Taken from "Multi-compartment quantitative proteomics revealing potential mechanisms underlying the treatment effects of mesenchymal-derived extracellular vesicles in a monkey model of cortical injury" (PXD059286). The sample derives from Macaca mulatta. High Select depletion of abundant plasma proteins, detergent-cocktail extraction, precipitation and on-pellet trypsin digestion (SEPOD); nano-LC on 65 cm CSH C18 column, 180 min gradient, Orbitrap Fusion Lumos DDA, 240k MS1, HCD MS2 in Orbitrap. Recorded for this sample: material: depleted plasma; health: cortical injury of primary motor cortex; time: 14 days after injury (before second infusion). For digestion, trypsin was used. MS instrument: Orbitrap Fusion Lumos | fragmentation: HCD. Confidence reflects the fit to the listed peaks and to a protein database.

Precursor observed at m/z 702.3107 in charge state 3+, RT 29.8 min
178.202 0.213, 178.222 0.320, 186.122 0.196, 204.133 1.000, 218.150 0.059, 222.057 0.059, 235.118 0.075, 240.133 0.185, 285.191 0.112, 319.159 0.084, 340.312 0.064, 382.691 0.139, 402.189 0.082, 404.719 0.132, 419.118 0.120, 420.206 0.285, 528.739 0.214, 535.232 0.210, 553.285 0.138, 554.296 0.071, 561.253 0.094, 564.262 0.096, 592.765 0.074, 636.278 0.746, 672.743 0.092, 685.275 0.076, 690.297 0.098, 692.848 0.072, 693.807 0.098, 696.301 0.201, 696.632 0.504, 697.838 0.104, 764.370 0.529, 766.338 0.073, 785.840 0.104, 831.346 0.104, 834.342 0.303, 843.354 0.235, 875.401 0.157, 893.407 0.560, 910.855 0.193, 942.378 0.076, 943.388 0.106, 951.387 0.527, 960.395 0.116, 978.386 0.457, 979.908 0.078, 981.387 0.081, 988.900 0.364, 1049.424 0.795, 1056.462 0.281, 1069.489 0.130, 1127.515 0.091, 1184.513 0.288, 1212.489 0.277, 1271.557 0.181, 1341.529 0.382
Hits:
  KGVC[Carbamidomethyl]EEMSGAYEKTDTDGK (confidence 0.99)
Mods: carbamidomethylation on C4
Mass error: +0.7 ppm
Observed mass: 2103.910 Da
Residues the ladder does not order: C4-E5, E6-M7
Peaks accounted for:
178.202 0.213 <n/a>, 178.222 0.320 <n/a>, 186.122 0.196 <b_2>, 204.133 1.000 <y_2>, 218.150 0.059 <n/a>, 222.057 0.059 <n/a>, 235.118 0.075 <n/a>, 240.133 0.185 <n/a>, 285.191 0.112 <b_3>, 319.159 0.084 <y_3>, 340.312 0.064 <n/a>, 382.691 0.139 <y_7²⁺>, 402.189 0.082 <y_4-H2O>, 404.719 0.132 <n/a>, 419.118 0.120 <int(C[Carbamidomethyl]EE)>, 420.206 0.285 <y_4>, 528.739 0.214 <y_9²⁺>, 535.232 0.210 <y_5>, 553.285 0.138 <n/a>, 554.296 0.071 <n/a>, 561.253 0.094 <n/a>, 564.262 0.096 <y_10²⁺>, 592.765 0.074 <y_11²⁺>, 636.278 0.746 <y_6>, 672.743 0.092 <n/a>, 685.275 0.076 <n/a>, 690.297 0.098 <n/a>, 692.848 0.072 <n/a>, 693.807 0.098 <n/a>, 696.301 0.201 <precursor-H2O³⁺>, 696.632 0.504 <precursor-NH3³⁺>, 697.838 0.104 <n/a>, 764.370 0.529 <y_7>, 766.338 0.073 <y_14²⁺>, 785.840 0.104 <b_14²⁺>, 831.346 0.104 <n/a>, 834.342 0.303 <b_7>, 843.354 0.235 <b_15²⁺>, 875.401 0.157 <y_8-H2O>, 893.407 0.560 <y_8>, 910.855 0.193 <y_16²⁺>, 942.378 0.076 <b_17-H2O²⁺>, 943.388 0.106 <n/a>, 951.387 0.527 <b_17²⁺>, 960.395 0.116 <y_17²⁺>, 978.386 0.457 <b_9>, 979.908 0.078 <b_18²⁺>, 981.387 0.081 <n/a>, 988.900 0.364 <y_18²⁺>, 1049.424 0.795 <b_10>, 1056.462 0.281 <y_9>, 1069.489 0.130 <n/a>, 1127.515 0.091 <y_10>, 1184.513 0.288 <y_11>, 1212.489 0.277 <b_11>, 1271.557 0.181 <y_12>, 1341.529 0.382 <b_12>